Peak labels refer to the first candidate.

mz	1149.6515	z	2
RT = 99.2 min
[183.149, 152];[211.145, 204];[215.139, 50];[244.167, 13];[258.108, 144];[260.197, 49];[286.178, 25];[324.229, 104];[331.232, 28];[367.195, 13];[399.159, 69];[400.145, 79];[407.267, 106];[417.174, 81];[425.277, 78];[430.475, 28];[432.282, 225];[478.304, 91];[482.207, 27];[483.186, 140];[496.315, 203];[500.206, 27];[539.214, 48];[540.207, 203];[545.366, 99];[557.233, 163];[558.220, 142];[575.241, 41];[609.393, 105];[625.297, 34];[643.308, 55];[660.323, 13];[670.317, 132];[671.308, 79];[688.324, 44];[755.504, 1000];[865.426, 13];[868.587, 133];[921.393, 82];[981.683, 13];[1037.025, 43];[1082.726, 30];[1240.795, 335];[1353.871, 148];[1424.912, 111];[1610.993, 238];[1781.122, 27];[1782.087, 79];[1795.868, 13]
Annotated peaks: y2 +IK 260.197; y3 +A 331.232; y4 +T 432.282; y5 +L 545.366; y7 +PL 755.504; y8 +L 868.587; y9 +L 981.683; y10 +T 1082.726; y12 +GT 1240.795; y13 +L 1353.871; y14 +A 1424.912; y16 +GE 1610.993; b5 417.174; b7 +TG 575.241; b8 +I 688.324; b5-H2O 399.159; b5-NH3 400.145; b6-H2O 500.206; b7-H2O 557.233; b7-NH3 558.220; b8-H2O 670.317; b8-NH3 671.308; int(LP-CO) 183.149; int(LP) 211.145; int(TL) 215.139; int(GEA) 258.108; int(LTA) 286.178; int(LLP) 324.229; int(TLLP) 425.277; int(PLLTA) 496.315; int(PLLTAI) 609.393
Candidate sequences:
* TGSGNTGIGEALGTTLLPLLTAIK	99%
Modifications: none; Calculated monoisotopic mass: 2297.2842 Da; Order not shown by the fragments: T1-N5, T6-G7, G9-E10, G13-T14, P18-L19, I23-K24

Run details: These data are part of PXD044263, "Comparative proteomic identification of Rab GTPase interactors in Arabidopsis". The sample was prepared from Arabidopsis thaliana. Sample details: strain: Col-0; material: roots; treatment: naphthyl acetic acid; dose: 5 µM; time: 3 days after treatment (17 days growth); medium: 0.3x Murashige and Skoog, 1% sucrose, liquid; extract: anti-GFP co-immunoprecipitation of crosslinked microsomes. Digestion was done with trypsin. Instrument | Q Exactive.